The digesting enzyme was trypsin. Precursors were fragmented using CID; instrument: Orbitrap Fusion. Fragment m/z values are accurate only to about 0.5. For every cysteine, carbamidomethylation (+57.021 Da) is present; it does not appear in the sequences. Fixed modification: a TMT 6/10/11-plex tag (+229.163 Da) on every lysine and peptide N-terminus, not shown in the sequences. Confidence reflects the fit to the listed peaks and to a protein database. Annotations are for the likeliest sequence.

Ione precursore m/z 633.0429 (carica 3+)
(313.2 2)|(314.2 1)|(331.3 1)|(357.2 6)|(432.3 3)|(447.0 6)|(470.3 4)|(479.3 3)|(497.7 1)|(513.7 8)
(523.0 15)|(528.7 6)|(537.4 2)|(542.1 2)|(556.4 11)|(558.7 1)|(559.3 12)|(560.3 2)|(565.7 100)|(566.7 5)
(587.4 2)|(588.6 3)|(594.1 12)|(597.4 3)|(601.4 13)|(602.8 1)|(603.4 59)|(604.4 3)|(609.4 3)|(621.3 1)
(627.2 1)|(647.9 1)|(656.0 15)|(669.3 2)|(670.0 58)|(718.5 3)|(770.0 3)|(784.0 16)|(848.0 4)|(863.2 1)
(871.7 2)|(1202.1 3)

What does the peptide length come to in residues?
It has 13 residues.

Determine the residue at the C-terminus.
Residue: alanine (A).

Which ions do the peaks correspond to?
ion	m/z
y5	559.3
b3^2+	432.3
b7^2+	601.4
b8^2+	670.0
b9^2+	718.5
b10^2+	784.0
b10^3+	523.0
b11^2+	848.0
b12^3+	603.4
y3-H2O	313.2
b6^2+ or b11^3+	565.7
y5 M+1	560.3

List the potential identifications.
#1 LKYPLGAHPMQLA	99%

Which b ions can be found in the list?
b3, b7, b8, b9, b10, b11 and b12.